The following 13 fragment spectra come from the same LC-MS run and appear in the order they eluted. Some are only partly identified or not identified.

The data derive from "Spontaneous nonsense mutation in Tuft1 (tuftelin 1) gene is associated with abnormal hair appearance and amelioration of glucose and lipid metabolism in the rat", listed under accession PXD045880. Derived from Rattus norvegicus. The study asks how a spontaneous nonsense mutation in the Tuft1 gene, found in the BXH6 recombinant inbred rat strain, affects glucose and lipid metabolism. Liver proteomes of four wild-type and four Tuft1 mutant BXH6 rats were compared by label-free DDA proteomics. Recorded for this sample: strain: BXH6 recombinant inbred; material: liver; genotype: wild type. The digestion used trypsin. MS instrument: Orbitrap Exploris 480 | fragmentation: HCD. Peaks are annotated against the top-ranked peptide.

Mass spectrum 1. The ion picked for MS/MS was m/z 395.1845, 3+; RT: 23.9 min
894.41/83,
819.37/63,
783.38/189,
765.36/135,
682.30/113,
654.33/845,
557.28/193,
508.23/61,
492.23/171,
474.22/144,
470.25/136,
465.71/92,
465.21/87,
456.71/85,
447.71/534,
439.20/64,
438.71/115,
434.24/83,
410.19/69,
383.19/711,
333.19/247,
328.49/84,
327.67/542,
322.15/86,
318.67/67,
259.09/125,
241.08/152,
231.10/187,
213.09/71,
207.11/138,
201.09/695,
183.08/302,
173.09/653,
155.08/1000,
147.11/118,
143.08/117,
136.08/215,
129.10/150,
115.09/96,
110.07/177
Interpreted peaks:
| m/z | ion |
|---|---|
| 147.11 | y1 |
| 333.19 | y2 |
| 470.25 | y3 |
| 557.28 | y4 |
| 654.33 | y5 |
| 327.67 | y5 2+ |
| 783.38 | y6 |
| 456.71 | y7 2+ |
| 492.23 | y8 2+ |
| 328.49 | y8 3+ |
| 201.09 | b2 |
| 129.10 | y1-H2O |
| 318.67 | y5-H2O 2+ |
| 765.36 | y6-H2O |
| 383.19 | y6-H2O 2+ |
| 894.41 | y7-H2O |
| 447.71 | y7-H2O 2+ |
| 183.08 | b2-H2O |
| 173.09 | a2 |
| 115.09 | int(AA-CO) |
| 143.08 | int(AA) |
| 231.10 | int(EE-CO) |
| 241.08 | int(EE-H2O) |
| 259.09 | int(EE) |
| 322.15 | int(PSH) |
| 508.23 | int(PSHW) |
| 110.07 | Imm-H |
Sequence: EAAEEPSHWK 99%

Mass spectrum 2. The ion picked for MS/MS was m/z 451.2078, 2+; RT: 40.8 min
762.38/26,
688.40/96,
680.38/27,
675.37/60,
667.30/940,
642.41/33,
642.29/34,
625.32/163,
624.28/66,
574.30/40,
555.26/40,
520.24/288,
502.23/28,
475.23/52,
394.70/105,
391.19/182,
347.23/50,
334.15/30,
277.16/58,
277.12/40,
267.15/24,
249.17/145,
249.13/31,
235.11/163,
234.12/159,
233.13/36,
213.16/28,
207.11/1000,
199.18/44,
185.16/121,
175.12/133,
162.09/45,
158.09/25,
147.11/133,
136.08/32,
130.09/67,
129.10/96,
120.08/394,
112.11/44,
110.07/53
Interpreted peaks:
| m/z | ion |
|---|---|
| 175.12 | y1 |
| 391.19 | y3 |
| 520.24 | y4 |
| 667.30 | y5 |
| 334.15 | y5 2+ |
| 235.11 | b2 |
| 158.09 | y1-NH3 |
| 502.23 | y4-H2O |
| 207.11 | a2 |
| 249.13 | int(FE-CO) |
| 277.12 | int(FE) |
| 120.08 | Imm-F |
Sequence: SFFESER 95%

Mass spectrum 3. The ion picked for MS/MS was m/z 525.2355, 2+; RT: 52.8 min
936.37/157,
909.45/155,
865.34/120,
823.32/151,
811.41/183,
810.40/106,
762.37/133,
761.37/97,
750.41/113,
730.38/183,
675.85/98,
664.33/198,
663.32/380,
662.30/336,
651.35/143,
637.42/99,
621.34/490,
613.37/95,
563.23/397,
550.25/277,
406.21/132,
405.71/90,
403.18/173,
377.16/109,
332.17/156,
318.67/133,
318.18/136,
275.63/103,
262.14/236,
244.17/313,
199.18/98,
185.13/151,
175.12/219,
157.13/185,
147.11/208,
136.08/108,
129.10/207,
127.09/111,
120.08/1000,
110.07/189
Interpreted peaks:
| m/z | ion |
|---|---|
| 147.11 | y1 |
| 244.17 | y2 |
| 865.34 | y7 |
| 936.37 | y8 |
| 185.13 | b2 |
| 129.10 | y1-H2O |
| 157.13 | a2 |
Sequence: IAELC(mmts)DDPK 90%
Further peaks fit a co-eluting peptide: AHGHFLFVVGEDDK, charge 3, m/z 524.26; its peaks: y2 262.14, y3 377.16, b4 403.18, b5 550.25, y5 563.23, y6 662.30, y7 761.37, b7 810.40

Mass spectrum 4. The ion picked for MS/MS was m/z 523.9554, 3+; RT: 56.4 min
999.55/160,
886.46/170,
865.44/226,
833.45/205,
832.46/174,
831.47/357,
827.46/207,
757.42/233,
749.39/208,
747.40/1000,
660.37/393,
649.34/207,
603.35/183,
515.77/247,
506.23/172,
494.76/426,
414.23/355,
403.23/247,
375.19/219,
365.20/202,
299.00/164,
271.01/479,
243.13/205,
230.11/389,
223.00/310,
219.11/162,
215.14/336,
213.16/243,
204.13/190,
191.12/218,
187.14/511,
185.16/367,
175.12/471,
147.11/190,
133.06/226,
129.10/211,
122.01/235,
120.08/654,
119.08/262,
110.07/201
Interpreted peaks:
| m/z | ion |
|---|---|
| 147.11 | y1 |
| 757.42 | y7 |
| 886.46 | y8 |
| 999.55 | y9 |
| 230.11 | b2 |
| 129.10 | y1-H2O |
| 110.07 | Imm-H |
Sequence: TQVLELETSLHTAK 90%
Further peaks fit a co-eluting peptide: C(mmts)C(mmts)SGSLVER, charge 2, m/z 523.20; its peaks: y1 175.12, b2 299.00, y3 403.23, y5 603.35, y6 660.37, y7 747.40

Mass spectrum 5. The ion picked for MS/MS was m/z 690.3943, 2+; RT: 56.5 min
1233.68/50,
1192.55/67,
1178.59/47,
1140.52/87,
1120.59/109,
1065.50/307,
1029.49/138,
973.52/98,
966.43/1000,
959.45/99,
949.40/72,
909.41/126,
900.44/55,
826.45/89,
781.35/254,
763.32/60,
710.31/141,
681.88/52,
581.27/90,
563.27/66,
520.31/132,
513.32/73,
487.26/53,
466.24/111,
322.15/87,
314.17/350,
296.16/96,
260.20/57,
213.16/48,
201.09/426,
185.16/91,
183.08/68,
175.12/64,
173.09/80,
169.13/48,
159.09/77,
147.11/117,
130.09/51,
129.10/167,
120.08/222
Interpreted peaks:
| m/z | ion |
|---|---|
| 147.11 | y1 |
| 260.20 | y2 |
| 826.45 | b8 |
| 973.52 | b9 |
| 487.26 | b9 2+ |
| 1120.59 | b10 |
| 1233.68 | b11 |
| 129.10 | y1-H2O |
| 130.09 | y1-NH3 |
| 681.88 | parent-NH3 2+ |
| 120.08 | Imm-F |
Sequence: RQVVAGTNFFIK 90%
Further peaks fit a co-eluting peptide: EALVGQAEDFSGR, charge 2, m/z 689.83; its peaks: y1 175.12, b2 201.09, b3 314.17, y4 466.24, y5 581.27, y6 710.31, y7 781.35, y8 909.41, y9 966.43, y10 1065.50, y11 1178.59

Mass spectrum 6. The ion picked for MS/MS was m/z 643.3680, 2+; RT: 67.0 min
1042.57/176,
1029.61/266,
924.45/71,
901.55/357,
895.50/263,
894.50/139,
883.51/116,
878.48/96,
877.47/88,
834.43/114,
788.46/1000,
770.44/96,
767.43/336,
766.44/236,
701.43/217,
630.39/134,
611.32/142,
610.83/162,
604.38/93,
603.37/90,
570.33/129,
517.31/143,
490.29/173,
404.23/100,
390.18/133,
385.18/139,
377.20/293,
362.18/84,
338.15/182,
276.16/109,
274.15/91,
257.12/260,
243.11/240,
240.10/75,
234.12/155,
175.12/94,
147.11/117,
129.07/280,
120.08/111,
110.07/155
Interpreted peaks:
| m/z | ion |
|---|---|
| 175.12 | y1 |
| 404.23 | y3 |
| 517.31 | y4 |
| 630.39 | y5 |
| 701.43 | y6 |
| 788.46 | y7 |
| 901.55 | y8 |
| 1029.61 | y9 |
| 129.07 | b2 |
| 257.12 | b3 |
| 385.18 | b4 |
| 570.33 | y10-H2O 2+ |
| 240.10 | b3-NH3 |
Sequence: GAQQISALLQTR 99%

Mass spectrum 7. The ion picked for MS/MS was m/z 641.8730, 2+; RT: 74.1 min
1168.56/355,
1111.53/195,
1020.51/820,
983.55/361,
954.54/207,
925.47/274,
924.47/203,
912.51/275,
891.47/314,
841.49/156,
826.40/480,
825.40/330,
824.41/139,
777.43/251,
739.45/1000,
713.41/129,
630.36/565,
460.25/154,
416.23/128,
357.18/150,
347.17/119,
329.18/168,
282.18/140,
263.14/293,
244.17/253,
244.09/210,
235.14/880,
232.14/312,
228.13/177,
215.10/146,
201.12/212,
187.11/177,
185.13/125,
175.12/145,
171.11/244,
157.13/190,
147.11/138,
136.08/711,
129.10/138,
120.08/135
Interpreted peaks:
| m/z | ion |
|---|---|
| 147.11 | y1 |
| 244.17 | y2 |
| 713.41 | y6 |
| 841.49 | y7 |
| 912.51 | y8 |
| 983.55 | y9 |
| 187.11 | b2 |
| 129.10 | y1-H2O |
| 282.18 | b3-H2O |
Sequence: VSIAAQLLQDPK 90%

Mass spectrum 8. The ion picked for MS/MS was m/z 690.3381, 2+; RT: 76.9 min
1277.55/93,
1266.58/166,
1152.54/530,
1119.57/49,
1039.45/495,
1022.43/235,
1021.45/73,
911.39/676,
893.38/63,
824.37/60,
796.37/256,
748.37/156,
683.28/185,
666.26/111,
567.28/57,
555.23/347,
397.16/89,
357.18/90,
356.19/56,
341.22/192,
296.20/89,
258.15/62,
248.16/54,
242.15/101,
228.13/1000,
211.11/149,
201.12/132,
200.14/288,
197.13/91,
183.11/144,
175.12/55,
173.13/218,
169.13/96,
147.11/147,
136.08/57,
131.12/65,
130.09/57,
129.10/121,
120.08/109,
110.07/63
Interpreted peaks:
| m/z | ion |
|---|---|
| 147.11 | y1 |
| 248.16 | y2 |
| 397.16 | y3 |
| 555.23 | y5 |
| 683.28 | y6 |
| 796.37 | y7 |
| 911.39 | y8 |
| 1039.45 | y9 |
| 1152.54 | y10 |
| 1266.58 | y11 |
| 228.13 | b2 |
| 341.22 | b3 |
| 129.10 | y1-H2O |
| 130.09 | y1-NH3 |
| 666.26 | y6-NH3 |
| 893.38 | y8-H2O |
| 1022.43 | y9-NH3 |
| 211.11 | b2-NH3 |
| 567.28 | b5-NH3 |
| 200.14 | a2 |
| 242.15 | int(LQ) |
| 356.19 | int(NLQ) |
| 357.18 | int(LQD) |
Sequence: INLQDLQGTC(mmts)TK 99%

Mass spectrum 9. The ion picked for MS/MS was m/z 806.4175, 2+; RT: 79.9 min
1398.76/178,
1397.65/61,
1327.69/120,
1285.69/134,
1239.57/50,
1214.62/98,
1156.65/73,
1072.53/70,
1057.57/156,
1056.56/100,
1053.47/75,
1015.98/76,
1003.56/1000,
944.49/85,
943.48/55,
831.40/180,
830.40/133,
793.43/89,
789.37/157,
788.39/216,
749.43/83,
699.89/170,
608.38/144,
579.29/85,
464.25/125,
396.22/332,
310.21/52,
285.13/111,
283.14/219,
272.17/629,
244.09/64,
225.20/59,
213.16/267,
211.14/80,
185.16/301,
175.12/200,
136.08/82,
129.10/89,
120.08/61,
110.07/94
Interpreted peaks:
| m/z | ion |
|---|---|
| 175.12 | y1 |
| 1056.56 | y9 |
| 1214.62 | y11 |
| 1327.69 | y12 |
| 285.13 | b2 |
| 110.07 | Imm-H |
| 120.08 | Imm-F |
Sequence: FHLASADWIAEPVR 75% / PANILVM(ox)GEGPERGR 10%

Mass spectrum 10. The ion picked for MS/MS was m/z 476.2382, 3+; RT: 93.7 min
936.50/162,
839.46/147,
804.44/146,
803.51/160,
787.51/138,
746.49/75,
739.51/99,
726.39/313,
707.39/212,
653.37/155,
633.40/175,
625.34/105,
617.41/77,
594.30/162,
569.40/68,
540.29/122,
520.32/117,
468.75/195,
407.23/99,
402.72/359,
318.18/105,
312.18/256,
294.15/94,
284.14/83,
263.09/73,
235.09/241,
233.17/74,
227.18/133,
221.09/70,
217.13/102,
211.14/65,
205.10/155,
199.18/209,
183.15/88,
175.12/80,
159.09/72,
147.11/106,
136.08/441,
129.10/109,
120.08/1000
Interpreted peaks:
| m/z | ion |
|---|---|
| 175.12 | y1 |
| 312.18 | y2 |
| 540.29 | y4 |
| 653.37 | y5 |
| 839.46 | y6 |
| 936.50 | y7 |
| 468.75 | y7 2+ |
| 263.09 | b2 |
| 205.10 | y3-H2O 2+ |
| 318.18 | y5-H2O 2+ |
| 235.09 | a2 |
| 159.09 | Imm-W |
Sequence: IC(mmts)IDPWLLDHR 99%

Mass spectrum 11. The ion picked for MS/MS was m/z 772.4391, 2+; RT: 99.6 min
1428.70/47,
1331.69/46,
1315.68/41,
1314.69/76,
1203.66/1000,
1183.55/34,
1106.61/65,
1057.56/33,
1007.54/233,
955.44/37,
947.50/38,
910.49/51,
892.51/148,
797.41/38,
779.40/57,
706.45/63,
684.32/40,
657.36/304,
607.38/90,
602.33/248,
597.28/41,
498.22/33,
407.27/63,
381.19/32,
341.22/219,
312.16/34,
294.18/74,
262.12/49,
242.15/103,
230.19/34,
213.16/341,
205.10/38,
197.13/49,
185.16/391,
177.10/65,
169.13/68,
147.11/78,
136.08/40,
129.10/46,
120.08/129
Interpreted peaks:
| m/z | ion |
|---|---|
| 147.11 | y1 |
| 294.18 | y2 |
| 407.27 | y3 |
| 607.38 | y5 |
| 706.45 | y6 |
| 892.51 | y8 |
| 1007.54 | y9 |
| 1106.61 | y10 |
| 1203.66 | y11 |
| 602.33 | y11 2+ |
| 213.16 | b2 |
| 341.22 | b3 |
| 129.10 | y1-H2O |
| 1314.69 | y12-NH3 |
| 657.36 | y12-H2O 2+ |
| 185.16 | a2 |
| 169.13 | int(PV-CO) |
| 197.13 | int(PV) |
| 242.15 | int(LQ) |
| 312.16 | int(PVD) |
| 498.22 | int(PVDGE) |
| 120.08 | Imm-F |
Sequence: VLQPVDGEVSILFK 99%

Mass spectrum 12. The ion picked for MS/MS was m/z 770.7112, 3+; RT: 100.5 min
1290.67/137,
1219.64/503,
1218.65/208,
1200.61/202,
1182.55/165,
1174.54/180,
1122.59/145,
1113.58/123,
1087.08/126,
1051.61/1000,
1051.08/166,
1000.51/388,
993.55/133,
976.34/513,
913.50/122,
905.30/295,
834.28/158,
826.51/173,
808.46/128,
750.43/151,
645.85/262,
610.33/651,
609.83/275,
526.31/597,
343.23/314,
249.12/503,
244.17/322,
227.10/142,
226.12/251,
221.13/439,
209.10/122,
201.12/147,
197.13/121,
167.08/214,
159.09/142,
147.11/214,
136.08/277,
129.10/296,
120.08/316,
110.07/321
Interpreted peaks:
| m/z | ion |
|---|---|
| 147.11 | y1 |
| 244.17 | y2 |
| 826.51 | y7 |
| 1051.61 | y9 |
| 526.31 | y9 2+ |
| 834.28 | b8 |
| 905.30 | b9 |
| 976.34 | b10 |
| 129.10 | y1-H2O |
Sequence: DPSC(mmts)GQEAAAPSVPQLQVLEPK 90%

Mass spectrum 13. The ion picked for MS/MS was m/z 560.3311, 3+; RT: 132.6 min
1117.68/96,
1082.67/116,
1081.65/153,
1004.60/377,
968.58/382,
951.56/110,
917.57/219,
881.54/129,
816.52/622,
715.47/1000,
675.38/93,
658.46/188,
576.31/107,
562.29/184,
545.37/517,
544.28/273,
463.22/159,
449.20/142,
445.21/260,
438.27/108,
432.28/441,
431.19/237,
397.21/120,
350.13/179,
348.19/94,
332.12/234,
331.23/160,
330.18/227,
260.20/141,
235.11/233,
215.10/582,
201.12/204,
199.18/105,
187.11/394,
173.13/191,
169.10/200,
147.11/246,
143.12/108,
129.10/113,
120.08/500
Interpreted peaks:
| m/z | ion |
|---|---|
| 147.11 | y1 |
| 260.20 | y2 |
| 331.23 | y3 |
| 432.28 | y4 |
| 545.37 | y5 |
| 658.46 | y6 |
| 715.47 | y7 |
| 816.52 | y8 |
| 917.57 | y9 |
| 1004.60 | y10 |
| 1117.68 | y11 |
| 215.10 | b2 |
| 449.20 | b4 |
| 562.29 | b5 |
| 675.38 | b6 |
| 129.10 | y1-H2O |
| 431.19 | b4-H2O |
| 544.28 | b5-H2O |
| 187.11 | a2 |
| 173.13 | int(SI-CO) |
| 201.12 | int(SI) |
| 235.11 | int(FS) |
| 330.18 | int(FSI-H2O) |
| 332.12 | int(DFS-H2O) |
| 348.19 | int(FSI) |
| 350.13 | int(DFS) |
| 463.22 | int(DFSI) |
| 120.08 | Imm-F |
Sequence: VDFSILSTTGLLTALK 90%